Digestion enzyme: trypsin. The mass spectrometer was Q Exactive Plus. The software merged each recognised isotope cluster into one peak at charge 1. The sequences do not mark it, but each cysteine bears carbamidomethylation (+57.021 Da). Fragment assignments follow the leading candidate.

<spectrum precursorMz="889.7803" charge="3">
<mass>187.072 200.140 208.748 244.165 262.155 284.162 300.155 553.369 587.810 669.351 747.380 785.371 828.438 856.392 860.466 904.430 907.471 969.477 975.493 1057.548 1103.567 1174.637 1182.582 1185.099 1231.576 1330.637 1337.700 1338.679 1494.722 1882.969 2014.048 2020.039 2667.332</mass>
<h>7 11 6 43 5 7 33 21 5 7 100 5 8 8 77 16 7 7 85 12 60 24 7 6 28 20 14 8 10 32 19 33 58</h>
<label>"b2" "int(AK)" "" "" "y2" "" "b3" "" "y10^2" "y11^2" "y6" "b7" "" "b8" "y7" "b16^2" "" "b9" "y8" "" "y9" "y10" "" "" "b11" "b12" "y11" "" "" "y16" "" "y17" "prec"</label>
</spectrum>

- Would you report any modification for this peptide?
  No modifications to list.

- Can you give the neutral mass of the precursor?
  2666.319 Da, the result of (m/z minus 1.00728) times 3.

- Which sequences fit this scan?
  ADLYGQHAIFDVYAKDLPKEMSR (99%)

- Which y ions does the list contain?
  y2, y6, y7, y8, y9, y10, y11, y16 and y17.

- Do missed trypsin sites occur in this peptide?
  The count is 2, after K15 and K19.

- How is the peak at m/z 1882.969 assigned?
  The peak at m/z 1882.969 belongs to y16, i.e. the last 16 residues (AIFDVYAKDLPKEMSR), charge 1+.